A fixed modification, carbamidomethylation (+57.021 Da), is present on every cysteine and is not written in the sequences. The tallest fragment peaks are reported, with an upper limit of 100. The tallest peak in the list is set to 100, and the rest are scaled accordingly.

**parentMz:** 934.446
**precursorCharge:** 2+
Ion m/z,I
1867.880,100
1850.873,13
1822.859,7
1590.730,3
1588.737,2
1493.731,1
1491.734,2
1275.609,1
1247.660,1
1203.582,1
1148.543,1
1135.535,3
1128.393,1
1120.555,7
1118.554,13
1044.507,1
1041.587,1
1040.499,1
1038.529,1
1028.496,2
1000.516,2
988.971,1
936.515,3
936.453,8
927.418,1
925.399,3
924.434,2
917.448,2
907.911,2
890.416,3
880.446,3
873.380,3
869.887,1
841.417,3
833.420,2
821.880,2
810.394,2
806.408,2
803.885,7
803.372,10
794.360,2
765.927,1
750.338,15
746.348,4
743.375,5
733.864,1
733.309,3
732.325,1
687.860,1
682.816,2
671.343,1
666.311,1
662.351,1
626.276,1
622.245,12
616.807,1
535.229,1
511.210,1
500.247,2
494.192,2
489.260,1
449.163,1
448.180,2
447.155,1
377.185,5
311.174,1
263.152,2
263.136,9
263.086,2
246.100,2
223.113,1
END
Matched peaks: 263.136 = y2, 377.185 = y3, 662.351 = y5, 924.434 = y7, 1118.554 = y9, 687.860 = y11²⁺, 494.192 = b4, 622.245 = b5, 750.338 = b6, 1491.734 = b12, 746.348 = b12²⁺, 803.372 = b13²⁺, 732.325 = b6-H2O, 733.309 = b6-NH3, 927.418 = b8-NH3, 1588.737 = b13-NH3, 794.360 = b13-H2O²⁺, 1867.880 = p, 500.247 = internal ENQK
Proposed peptides:
1. SYENQKPPFDAK[hydroxyisobutyryl]NPF 90%
Modifications: hydroxyisobutyrylation on K12
Molecular formula: C86H122N20O27
Share of listed intensity explained: 60%
Bond coverage: 7 of 14
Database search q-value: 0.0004
Protein: NADPH--cytochrome P450 reductase (Por, P37040)
Location: 268-282
Taxon: Mus musculus
Observed mass: 1866.877 Da
Order taken from the database: S1-N4, F9-D10, A11-K12, P14-F15

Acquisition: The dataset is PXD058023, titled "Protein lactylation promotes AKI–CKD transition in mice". The material is from Mus musculus. Experimental condition: material: kidney. Peptides were produced with trypsin as the protease. MS instrument: timsTOF Pro. Note that fragments of known charge are reported as if singly charged.